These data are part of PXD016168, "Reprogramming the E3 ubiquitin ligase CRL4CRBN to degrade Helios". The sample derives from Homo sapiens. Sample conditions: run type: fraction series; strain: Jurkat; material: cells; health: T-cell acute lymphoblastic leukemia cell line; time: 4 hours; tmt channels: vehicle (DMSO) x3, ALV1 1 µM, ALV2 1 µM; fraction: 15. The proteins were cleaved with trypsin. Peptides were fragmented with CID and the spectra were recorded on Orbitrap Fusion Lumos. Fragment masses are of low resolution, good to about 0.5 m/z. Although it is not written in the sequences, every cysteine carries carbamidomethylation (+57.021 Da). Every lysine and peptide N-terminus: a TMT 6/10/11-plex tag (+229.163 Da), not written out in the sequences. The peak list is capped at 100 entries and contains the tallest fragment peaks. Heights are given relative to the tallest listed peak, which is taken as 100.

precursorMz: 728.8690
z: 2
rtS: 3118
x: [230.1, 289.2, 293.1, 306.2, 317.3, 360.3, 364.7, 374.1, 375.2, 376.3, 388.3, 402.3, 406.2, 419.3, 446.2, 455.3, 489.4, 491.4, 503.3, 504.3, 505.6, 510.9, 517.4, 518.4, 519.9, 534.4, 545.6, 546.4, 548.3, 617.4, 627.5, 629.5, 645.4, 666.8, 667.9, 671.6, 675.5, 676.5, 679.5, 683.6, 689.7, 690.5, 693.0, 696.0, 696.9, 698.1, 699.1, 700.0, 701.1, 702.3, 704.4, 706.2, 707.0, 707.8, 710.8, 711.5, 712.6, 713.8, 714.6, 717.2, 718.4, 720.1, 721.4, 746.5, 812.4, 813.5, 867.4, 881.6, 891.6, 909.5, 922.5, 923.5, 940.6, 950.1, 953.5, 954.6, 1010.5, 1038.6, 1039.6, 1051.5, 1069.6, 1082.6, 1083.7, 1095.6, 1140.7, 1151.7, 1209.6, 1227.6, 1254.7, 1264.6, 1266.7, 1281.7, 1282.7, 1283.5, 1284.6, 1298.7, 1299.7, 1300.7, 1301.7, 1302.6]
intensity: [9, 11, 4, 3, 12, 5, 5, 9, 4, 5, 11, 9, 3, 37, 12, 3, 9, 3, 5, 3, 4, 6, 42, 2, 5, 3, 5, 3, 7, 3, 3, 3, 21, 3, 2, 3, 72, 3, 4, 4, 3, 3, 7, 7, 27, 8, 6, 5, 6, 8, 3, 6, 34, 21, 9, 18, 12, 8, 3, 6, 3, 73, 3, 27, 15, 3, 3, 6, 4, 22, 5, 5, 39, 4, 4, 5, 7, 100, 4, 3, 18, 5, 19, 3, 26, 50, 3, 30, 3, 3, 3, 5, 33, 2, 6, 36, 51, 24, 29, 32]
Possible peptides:
#1 SAEQTYELMR [99%]
Modifications: only the fixed ones | Molecular formula: C59[13C]4H102N15[15N]O21S | Precursor mass error: +0.3 ppm | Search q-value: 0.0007 | Organism: Homo sapiens | Observed mass: 1455.723 Da | Specificity: one end was not made by the enzyme | Stretches of unproven order: none
Fragment matches: 289.2 y2-NH3 or a1, 306.2 y2, 317.3 b1, 360.3 a2, 388.3 b2, 402.3 y3-NH3, 419.3 y3, 489.4 a3, 517.4 b3, 518.4 b3 iso1, 548.3 y4, 617.4 a4, 645.4 b4, 711.5 y5, 720.1 precursor-H2O 2+, 746.5 b5, 812.4 y6, 813.5 y6 iso1, 881.6 a6, 891.6 b6-H2O, 909.5 b6, 922.5 y7-H2O, 940.6 y7, 1038.6 b7, 1039.6 b7 iso1, 1051.5 y8-H2O, 1069.6 y8, 1140.7 y9, 1151.7 b8, 1254.7 a9, 1282.7 b9, 1283.5 b9 iso1